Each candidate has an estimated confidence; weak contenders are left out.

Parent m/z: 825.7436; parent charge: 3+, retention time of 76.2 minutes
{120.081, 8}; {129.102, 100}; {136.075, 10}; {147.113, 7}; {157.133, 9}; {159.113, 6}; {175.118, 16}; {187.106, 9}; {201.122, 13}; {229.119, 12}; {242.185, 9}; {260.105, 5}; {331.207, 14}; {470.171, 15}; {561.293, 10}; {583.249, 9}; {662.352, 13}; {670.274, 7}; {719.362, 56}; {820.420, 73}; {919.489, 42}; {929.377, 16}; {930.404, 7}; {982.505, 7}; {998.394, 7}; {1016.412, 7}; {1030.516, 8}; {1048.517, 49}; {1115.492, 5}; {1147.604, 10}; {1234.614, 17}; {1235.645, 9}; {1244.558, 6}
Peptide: ALKPPC[Carbamidomethyl]DLSMQSVEVTGTTEGVR, probability 99%
Modifications: carbamidomethylation on C6
Chemical formula: C103H175N29O37S2
Calculated monoisotopic mass: 2474.2145 Da
Precursor error: -2.2 ppm
Intensity explained: 68%
Backbone bonds with an ion: 11 of 22
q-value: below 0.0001
Observed mass: 2474.209 Da
Residues whose order the peaks leave open: A1-S9, M10-Q11, T19-E20, G21-V22
Labelled peaks: 175.118 is y1, 331.207 is y3, 561.293 is y5, 662.352 is y6, 719.362 is y7, 820.420 is y8, 919.489 is y9, 1048.517 is y10, 1147.604 is y11, 1234.614 is y12, 982.505 is b9, 1030.516 is y10-18, 157.133 is a2, 159.113 is SV-28 internal, 187.106 is SV internal, 201.122 is LS internal, 229.119 is DL internal, 242.185 is LK internal, 260.105 is MQ internal, 470.171 is PPC[Carbamidomethyl]D internal, 583.249 is PPC[Carbamidomethyl]DL internal

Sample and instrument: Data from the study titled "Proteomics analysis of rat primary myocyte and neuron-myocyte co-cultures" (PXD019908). Sample organism: Rattus norvegicus. Cleaved with trypsin. Measured on Q Exactive.